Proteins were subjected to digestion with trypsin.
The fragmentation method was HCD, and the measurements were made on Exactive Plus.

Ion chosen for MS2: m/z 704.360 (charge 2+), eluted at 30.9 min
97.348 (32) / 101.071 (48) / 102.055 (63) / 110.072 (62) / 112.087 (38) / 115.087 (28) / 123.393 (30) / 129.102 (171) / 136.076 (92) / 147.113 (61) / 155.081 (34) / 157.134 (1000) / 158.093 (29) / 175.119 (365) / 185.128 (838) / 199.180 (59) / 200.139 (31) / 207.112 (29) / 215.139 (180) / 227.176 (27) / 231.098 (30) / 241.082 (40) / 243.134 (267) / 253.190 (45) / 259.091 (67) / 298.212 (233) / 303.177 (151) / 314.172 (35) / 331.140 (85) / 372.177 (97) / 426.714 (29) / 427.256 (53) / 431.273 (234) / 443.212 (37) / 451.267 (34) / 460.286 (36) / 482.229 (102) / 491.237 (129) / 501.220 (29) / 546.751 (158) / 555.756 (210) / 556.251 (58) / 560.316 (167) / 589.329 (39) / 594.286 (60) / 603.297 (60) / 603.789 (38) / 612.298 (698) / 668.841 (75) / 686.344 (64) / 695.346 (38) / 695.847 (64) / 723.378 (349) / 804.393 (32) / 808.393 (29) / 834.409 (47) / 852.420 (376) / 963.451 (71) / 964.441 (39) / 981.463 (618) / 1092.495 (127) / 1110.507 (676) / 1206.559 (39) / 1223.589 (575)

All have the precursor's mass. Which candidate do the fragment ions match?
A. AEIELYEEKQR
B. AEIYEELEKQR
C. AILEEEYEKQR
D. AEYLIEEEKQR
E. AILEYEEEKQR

Select C (AILEEEYEKQR). Count the b and y ions that match: 9 for A, 6 for B, 17 for C, 5 for D and 14 for E.

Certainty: firm
Peaks accounted for: 101.071 (immonium Q) | 102.055 (immonium E) | 112.087 (immonium R-NH3) | 136.076 (immonium Y) | 157.134 (a_2) | 158.093 (y_1-NH3) | 175.119 (y_1) | 185.128 (b_2) | 199.180 (IL-CO internal) | 215.139 (LE-CO internal) | 227.176 (IL internal) | 231.098 (EE-CO internal) | 241.082 (EE-H2O internal) | 243.134 (LE internal) | 259.091 (EE internal) | 298.212 (b_3) | 303.177 (y_2) | 372.177 (LEE internal) | 426.714 (y_6^2) | 427.256 (b_4) | 431.273 (y_3) | 482.229 (y_7-H2O^2) | 491.237 (y_7^2) | 501.220 (LEEE internal) | 546.751 (y_8-H2O^2) | 555.756 (y_8^2) | 560.316 (y_4) | 603.297 (y_9-H2O^2) | 603.789 (y_9-NH3^2) | 612.298 (y_9^2) | 668.841 (y_10^2) | 695.847 (p-NH3^2) | 723.378 (y_5) | 834.409 (y_6-H2O) | 852.420 (y_6) | 963.451 (y_7-H2O) | 964.441 (y_7-NH3) | 981.463 (y_7) | 1092.495 (y_8-H2O) | 1110.507 (y_8) | 1206.559 (y_9-NH3) | 1223.589 (y_9)